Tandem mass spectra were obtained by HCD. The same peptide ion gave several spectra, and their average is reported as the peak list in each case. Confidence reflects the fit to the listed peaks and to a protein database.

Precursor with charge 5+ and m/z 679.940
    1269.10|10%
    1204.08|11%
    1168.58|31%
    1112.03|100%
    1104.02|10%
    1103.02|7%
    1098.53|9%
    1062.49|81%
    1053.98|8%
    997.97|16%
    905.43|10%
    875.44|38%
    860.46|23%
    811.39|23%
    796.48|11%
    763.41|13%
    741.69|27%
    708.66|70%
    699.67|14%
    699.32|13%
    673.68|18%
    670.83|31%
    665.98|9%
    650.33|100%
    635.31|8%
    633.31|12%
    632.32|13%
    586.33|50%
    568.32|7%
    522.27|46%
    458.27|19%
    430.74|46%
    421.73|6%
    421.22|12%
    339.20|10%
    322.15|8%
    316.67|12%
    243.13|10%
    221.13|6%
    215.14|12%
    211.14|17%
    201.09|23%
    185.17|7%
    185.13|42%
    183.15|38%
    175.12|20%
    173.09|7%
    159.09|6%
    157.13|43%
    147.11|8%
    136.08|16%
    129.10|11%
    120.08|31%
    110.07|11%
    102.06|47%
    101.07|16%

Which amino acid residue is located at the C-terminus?
R = arginine.

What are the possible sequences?
LEVNHDHLLEELDHNWEVLAEPIQTVM(+15.99)R
Assignment confidence: 0.99

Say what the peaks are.
101.07,immonium Q
102.06,immonium E
110.07,immonium H
157.13,int(LA-CO)
159.09,immonium W
173.09,int(AE-CO)
175.12,y1
183.15,int(PI-CO)
185.13,int(LA)
201.09,int(AE)
211.14,int(PI)
215.14,a2
243.13,b2
316.67,y5-H2O(2+)
322.15,y2
339.20,int(PIQ)
421.22,y3
421.73,y7-H2O(2+)
430.74,y7(2+)
458.27,y4-CH4SO
522.27,y4
586.33,y5-CH4SO
632.32,y5-H2O
633.31,y5-NH3
650.33,y5
708.66,b17(3+)
741.69,b18(3+)
763.41,y6
796.48,y7-CH4SO
860.46,y7
997.97,b16(2+)
1053.98,b17-NH3(2+)
1062.49,b17(2+)
1098.53,y18(2+)
1103.02,b18-H2O(2+)
1112.03,b18(2+)
1168.58,b19(2+)
1204.08,b20(2+)

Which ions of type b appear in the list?
b2, b16, b17, b18, b19 and b20.

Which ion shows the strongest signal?
For m/z 1112.03, the assignment is b18(2+): the first 18 residues (LEVNHDHLLEELDHNWEV), charge 2+.

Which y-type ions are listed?
y1, y2, y3, y4, y5, y6, y7 and y18.